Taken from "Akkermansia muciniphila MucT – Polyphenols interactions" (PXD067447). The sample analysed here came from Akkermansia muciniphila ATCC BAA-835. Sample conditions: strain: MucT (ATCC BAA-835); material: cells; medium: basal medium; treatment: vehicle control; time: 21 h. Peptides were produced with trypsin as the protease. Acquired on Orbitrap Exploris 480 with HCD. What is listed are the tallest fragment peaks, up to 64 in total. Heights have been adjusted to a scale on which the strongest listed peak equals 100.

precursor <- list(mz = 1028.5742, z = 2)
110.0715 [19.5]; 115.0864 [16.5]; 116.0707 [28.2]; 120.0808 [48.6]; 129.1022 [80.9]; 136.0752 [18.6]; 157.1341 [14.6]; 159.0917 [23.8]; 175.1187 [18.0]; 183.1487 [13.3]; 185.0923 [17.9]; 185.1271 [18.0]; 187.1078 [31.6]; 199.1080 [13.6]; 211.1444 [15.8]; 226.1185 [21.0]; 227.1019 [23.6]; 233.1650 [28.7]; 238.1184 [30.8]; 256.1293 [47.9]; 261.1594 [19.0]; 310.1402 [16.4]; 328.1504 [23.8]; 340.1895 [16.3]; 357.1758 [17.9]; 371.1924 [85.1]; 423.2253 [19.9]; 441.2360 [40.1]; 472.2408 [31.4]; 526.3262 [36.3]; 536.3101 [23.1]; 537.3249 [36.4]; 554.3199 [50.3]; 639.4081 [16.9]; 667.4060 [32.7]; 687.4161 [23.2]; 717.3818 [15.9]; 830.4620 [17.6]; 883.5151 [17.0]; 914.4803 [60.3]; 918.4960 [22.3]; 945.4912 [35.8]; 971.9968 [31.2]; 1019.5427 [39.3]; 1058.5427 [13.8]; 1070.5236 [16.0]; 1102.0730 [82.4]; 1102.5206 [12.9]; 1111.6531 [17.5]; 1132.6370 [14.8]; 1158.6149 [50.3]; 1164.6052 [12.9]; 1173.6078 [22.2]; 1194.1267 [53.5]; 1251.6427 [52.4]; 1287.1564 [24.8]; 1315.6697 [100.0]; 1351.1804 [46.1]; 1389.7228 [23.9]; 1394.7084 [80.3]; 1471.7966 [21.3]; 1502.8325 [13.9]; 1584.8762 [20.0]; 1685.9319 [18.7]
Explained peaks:
116.0707: y1+
136.0752: Imm-Y
183.1487: a2+
187.1078: y2+
211.1444: b2+
256.1293: y3-H2O+
310.1402: int(PET-H2O)
328.1504: int(PET)
340.1895: b3+
357.1758: int(TPSA)
371.1924: y4+
423.2253: b4-H2O+
441.2360: b4+
472.2408: y5+
526.3262: a5+
536.3101: b5-H2O+
554.3199: b5+
639.4081: a6+
667.4060: b6+
717.3818: int(PETLLY)
830.4620: b7+
883.5151: y9+
914.4803: y17-H2O++
945.4912: b8+
1019.5427: precursor-H2O++
1111.6531: y11+
1173.6078: b10+
1389.7228: y13+
1471.7966: b13+
1502.8325: y14+
1584.8762: b14+
1685.9319: b15+
Ranking:
1) LPETLLYDLDGKLITPSAP (confidence 90%)
Monoisotopic mass: 2055.1140 Da | Precursor mass error: +9.7 ppm | Intensity explained: 45% | Bonds covered: 13 of 18 | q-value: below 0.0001 | Taxon: Akkermansia muciniphila | Precursor neutral mass: 2055.134 Da | Order not fixed by the main ion series: L1-P2, L9-D10, G11-L13, P16-S17